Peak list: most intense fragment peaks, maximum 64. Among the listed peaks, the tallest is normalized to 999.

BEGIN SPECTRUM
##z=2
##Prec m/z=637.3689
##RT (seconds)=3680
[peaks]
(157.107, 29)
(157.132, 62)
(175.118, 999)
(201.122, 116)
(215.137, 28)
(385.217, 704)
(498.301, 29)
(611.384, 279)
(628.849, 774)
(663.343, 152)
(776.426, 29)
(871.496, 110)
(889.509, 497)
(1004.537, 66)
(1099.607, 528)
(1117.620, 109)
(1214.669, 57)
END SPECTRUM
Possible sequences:
1) RLDLLPYLDR, 99%
Formula: C58H96N16O16 | Monoisotopic mass: 1272.7190 Da | Mass error: +3.3 ppm | Matched intensity: 94% | Bonds covered: 7 of 9 | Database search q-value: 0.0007 | Neutral mass: 1272.723 Da
Interpreted peaks:
mz,ion
175.118,y1
663.343,y5
776.426,y6
889.509,y7
1004.537,y8
1117.620,y9
385.217,b3
498.301,b4
611.384,b5
871.496,b7
1099.607,b9
157.107,y1-H2O
628.849,precursor-NH3++

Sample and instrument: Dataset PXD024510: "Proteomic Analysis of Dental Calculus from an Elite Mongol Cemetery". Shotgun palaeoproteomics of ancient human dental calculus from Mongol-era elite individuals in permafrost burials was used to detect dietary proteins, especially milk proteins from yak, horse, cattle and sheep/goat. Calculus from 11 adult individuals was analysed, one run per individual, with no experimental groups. Experimental condition: organism: Homo sapiens; material: dental calculus (archaeological); extract: SP3 protein extraction, trypsin digest. Enzyme used for proteolysis: trypsin.